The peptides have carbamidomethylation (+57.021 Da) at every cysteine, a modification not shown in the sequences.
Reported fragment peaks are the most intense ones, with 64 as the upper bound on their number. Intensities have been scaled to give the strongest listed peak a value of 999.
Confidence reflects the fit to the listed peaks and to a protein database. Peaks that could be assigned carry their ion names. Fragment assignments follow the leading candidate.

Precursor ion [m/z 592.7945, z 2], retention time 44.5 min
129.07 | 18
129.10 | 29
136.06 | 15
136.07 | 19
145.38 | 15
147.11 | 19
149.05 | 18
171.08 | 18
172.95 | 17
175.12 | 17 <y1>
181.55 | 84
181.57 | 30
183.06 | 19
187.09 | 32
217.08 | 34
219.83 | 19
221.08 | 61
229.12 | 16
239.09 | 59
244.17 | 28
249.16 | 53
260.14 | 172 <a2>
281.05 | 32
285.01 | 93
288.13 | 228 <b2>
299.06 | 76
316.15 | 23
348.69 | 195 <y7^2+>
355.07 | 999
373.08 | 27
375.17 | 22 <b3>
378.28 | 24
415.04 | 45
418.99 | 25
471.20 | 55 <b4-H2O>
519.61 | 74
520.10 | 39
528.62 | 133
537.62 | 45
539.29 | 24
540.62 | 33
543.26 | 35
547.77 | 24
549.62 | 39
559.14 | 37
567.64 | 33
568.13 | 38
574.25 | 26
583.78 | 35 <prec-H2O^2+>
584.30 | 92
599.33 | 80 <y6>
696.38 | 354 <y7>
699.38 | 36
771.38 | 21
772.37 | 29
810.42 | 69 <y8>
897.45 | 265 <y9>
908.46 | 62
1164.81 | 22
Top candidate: TWSNPPAQGAR
Reliability: 99%
Chemical formula: C51H77N17O16 | Calculated mass: 1183.5734 Da | Precursor error: +0.9 ppm | Share of listed intensity explained: 35% | Backbone bonds with an ion: 5 of 10 | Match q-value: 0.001 | From protein: Aspartate aminotransferase, cytoplasmic (Got1, P05201) | Organism: Mus musculus

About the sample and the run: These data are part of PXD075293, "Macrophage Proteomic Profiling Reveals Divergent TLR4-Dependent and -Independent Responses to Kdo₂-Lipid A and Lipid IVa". Biological source: Mus musculus. Conditions of this sample: strain: immortalized bone-marrow-derived macrophages (iBMDM); material: cells; genotype: wild type; treatment: Pam3CSK4 priming then transfected Kdo2-lipid A (double stimulation); time: 6 h priming then 24 h transfection. For digestion, trypsin was used. Fragmentation was carried out by HCD, with LTQ Orbitrap Elite as the instrument.